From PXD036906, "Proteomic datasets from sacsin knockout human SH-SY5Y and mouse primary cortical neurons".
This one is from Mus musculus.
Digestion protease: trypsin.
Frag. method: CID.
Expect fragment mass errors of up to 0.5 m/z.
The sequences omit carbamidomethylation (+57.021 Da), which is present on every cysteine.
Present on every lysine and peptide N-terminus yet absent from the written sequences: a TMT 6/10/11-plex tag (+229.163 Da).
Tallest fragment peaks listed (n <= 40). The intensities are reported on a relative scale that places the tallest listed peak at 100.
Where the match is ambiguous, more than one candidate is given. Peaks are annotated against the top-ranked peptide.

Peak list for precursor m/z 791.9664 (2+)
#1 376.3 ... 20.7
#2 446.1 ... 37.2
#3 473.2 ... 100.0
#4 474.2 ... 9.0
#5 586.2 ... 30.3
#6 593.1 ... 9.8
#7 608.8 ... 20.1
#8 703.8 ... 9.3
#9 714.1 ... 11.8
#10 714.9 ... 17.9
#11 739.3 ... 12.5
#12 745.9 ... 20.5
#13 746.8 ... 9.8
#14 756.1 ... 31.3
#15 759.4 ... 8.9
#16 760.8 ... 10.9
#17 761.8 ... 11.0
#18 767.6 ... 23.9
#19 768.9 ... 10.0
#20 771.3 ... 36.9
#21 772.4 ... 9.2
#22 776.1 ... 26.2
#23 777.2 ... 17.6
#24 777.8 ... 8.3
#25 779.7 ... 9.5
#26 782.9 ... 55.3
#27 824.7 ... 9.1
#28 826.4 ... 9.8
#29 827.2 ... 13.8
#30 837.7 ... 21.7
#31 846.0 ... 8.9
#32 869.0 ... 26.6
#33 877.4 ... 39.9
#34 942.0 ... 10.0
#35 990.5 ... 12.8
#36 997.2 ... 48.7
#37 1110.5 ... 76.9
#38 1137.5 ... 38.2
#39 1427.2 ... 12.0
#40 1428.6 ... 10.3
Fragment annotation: y1 376.3, y2 473.2, y3 586.2, y4 714.1, y5 827.2, y6 990.5, y7 1137.5, b2 446.1, b3 593.1, b4 756.1, b6 997.2, b7 1110.5, precursor-H2O 2+ 782.9, y2 isotope 474.2
Call: TDFYLQLPK
Match confidence: 0.99
Runners-up: none close
Modified residues: only the fixed ones
Monoisotopic mass: 1581.9172 Da
Error: +0.6 ppm
Explained intensity: 55%
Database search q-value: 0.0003
Neutral mass: 1581.918 Da